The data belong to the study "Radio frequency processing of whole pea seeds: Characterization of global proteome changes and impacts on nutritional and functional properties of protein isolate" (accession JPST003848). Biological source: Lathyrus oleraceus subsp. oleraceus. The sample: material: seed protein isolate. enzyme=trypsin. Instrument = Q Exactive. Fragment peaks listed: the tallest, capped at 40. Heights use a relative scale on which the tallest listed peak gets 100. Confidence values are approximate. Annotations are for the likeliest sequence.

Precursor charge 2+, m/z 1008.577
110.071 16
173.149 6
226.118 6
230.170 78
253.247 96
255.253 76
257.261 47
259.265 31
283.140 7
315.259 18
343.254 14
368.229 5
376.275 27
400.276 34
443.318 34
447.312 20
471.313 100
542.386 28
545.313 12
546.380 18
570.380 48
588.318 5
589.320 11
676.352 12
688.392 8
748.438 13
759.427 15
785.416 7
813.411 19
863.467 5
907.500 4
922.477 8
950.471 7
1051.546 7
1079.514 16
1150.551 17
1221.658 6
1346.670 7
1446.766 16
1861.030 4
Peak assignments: 230.170 = cleaved tag | 283.140 = int(PQG) | 315.259 = a1+ | 343.254 = b1+ | 376.275 = y1+ | 400.276 = b2+ | 443.318 = a3+ | 447.312 = y2+ | 471.313 = b3+ | 542.386 = a4+ | 546.380 = y3+ | 570.380 = b4+ | 748.438 = y5+ | 863.467 = y6+ | 1051.546 = y8+ | 1221.658 = y10+ | 1446.766 = y12+
ID: (tmt)-IGAVPQGLSTDSDVAK(tmt)
Posterior probability: 99%
PTMs: a TMT 6/10/11-plex tag on the N-terminus and a TMT 6/10/11-plex tag on K16
Molecular formula: C82[13C]8H152N20[15N]2O29
Theoretical neutral mass: 2015.1305 Da
Explained intensity: 52%
Organism: Pisum sativum
Measured neutral mass: 2015.139 Da